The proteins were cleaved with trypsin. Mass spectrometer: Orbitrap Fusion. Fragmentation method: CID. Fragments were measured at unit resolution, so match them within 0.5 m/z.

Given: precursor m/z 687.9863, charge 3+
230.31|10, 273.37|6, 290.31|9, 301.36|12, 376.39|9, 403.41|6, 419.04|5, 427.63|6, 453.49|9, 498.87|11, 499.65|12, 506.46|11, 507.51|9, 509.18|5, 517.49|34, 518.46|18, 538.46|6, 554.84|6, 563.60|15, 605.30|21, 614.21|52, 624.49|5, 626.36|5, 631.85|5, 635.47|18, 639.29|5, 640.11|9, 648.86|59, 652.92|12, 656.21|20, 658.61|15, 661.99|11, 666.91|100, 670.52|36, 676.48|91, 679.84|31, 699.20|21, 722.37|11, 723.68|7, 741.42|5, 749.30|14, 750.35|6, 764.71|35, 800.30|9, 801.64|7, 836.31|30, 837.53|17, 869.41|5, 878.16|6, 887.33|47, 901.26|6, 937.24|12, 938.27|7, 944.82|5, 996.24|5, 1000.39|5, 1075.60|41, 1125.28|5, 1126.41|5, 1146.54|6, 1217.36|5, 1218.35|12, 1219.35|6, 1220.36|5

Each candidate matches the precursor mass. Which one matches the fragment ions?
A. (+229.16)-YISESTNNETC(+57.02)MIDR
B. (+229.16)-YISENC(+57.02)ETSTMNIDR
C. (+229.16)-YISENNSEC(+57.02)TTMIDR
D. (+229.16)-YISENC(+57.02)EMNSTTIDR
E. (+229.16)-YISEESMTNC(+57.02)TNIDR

Option B, (+229.16)-YISENC(+57.02)ETSTMNIDR.

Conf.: firm, 99%
Labelled peaks: 614.21 = y10++ or b8++ | 887.33 = b13++ | 670.52 = y11++ | 517.49 = y4+ | 836.31 = y7+ or b5+ | 563.60 = b7++ | 749.30 = y6+ | 937.24 = y8+ | 722.37 = b4+ | 498.87 = b6++ | 506.46 = b2+ | 290.31 = y2+ | 938.27 = y8+ isotope | 750.35 = y6+ isotope | 1125.28 = b7+ | 996.24 = b6+